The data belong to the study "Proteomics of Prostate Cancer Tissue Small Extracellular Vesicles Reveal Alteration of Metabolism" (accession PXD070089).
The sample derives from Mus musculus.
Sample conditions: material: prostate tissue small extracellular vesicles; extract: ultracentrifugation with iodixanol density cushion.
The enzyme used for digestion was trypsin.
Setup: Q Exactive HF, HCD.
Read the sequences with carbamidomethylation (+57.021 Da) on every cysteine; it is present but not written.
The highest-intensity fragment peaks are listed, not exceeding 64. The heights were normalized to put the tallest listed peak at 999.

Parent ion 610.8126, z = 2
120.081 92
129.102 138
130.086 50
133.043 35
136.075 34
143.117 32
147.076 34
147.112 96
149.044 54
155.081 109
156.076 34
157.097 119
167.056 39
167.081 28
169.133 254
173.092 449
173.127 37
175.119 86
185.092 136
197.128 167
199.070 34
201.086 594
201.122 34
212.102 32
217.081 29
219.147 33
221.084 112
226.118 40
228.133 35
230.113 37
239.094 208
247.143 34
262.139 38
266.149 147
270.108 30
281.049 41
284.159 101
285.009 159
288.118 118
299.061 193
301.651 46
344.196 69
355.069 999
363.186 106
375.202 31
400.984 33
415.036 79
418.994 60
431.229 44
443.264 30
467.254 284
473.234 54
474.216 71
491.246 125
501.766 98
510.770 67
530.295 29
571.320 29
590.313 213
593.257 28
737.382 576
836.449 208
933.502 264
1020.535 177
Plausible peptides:
* AESPVFVQTDK, 99%
Modifications: none
Calculated mass: 1219.6085 Da
Error: +1.8 ppm
Bonds covered: 9 of 10
Precursor neutral mass: 1219.611 Da
Order taken from the database: A1-E2
Assignments: immonium F (120.081), y1-18 (129.102), y1-17 (130.086), y1 (147.112), int(SP-28) (157.097), int(SP-18) (167.081), int(PV-28) (169.133), a2 (173.092), int(SP) (185.092), int(PV) (197.128), int(ES-18) (199.070), b2 (201.086), int(QT-18) (212.102), int(ES) (217.081), int(VF-28) (219.147), int(VQ) (228.133), int(QT) (230.113), int(VF) (247.143), y2 (262.139), int(SPV-18) (266.149), b3-18 (270.108), int(SPV) (284.159), b3 (288.118), int(PVF) (344.196), y3 (363.186), int(FVQ) (375.202), int(SPVF) (431.229), int(PVFV) (443.264), y8^2 (467.254), y4-18 (473.234), y4-17 (474.216), y4 (491.246), y9-18^2 (501.766), y9^2 (510.770), int(PVFVQ) (571.320), y5 (590.313), y6 (737.382), y7 (836.449), y8 (933.502), y9 (1020.535)